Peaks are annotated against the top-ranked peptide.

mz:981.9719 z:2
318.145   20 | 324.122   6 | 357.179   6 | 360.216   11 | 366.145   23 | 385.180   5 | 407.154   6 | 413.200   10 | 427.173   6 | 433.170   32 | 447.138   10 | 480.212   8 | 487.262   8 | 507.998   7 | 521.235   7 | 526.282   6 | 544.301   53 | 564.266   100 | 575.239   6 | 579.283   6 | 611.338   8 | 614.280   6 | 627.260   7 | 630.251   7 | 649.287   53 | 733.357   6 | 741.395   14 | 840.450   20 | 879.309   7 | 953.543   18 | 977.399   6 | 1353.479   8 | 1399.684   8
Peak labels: [(564.266, "y5"), (433.170, "int. PGYD"), (318.145, "int. PGY"), (840.450, "b8"), (953.543, "b9"), (741.395, "b7"), (447.138, "int. SDDE"), (1399.684, "b13")]
Match: (ac)-ATRSPSVVISDDEPGYDL (low, 60%); another sequence or form (low, 40%)

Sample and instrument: organism=Camelus dromedarius. Supraoptic nucleus extracted in aqueous 2,5-dihydroxybenzoic acid; extracts pooled by season, fractionated on C18 HPLC (HFBA) every 2 min; selected fractions analysed by nano-LC (PepMap C18, formic acid/acetonitrile) MS/MS on Bruker Impact HD with CaptiveSpray. Experimental condition: run type: fraction series; material: supraoptic nucleus; setting: winter; extract: aqueous 2,5-dihydroxybenzoic acid extract, C18 HPLC fraction. No protease was used to prepare these peptides. The measurements were made on impact HD.